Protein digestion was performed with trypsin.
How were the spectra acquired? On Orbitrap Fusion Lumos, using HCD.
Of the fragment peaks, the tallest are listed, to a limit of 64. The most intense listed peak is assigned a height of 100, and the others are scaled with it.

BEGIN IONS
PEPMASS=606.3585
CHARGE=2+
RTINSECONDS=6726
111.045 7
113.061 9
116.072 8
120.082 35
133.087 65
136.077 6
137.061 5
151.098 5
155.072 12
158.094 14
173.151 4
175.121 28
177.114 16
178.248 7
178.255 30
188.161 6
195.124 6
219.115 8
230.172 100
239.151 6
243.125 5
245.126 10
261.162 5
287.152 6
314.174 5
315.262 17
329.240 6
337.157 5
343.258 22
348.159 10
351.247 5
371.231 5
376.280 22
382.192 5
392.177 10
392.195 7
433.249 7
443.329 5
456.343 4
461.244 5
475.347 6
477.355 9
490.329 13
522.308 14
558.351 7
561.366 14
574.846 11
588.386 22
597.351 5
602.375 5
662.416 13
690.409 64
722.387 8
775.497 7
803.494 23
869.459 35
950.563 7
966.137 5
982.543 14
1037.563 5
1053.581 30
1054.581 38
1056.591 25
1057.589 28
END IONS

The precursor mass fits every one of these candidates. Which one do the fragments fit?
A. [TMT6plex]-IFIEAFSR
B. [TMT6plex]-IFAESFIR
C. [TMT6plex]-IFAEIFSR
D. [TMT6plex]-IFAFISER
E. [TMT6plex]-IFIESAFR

C, sequence [TMT6plex]-IFAEIFSR.

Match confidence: 99%
Peak assignments:
120.08  Imm-F
158.09  y1-NH3
175.12  y1
230.17  intact tag
245.13  y2-NH3
314.17  int. AEI
315.26  a1
343.26  b1
348.16  int. FAE
392.20  y3-NH3
461.24  int. FAEI
490.33  b2
522.31  y4
561.37  b3
597.35  p-H2O 2+
662.42  a4
690.41  b4
722.39  y6
775.50  a5
803.49  b5
869.46  y7
950.56  b6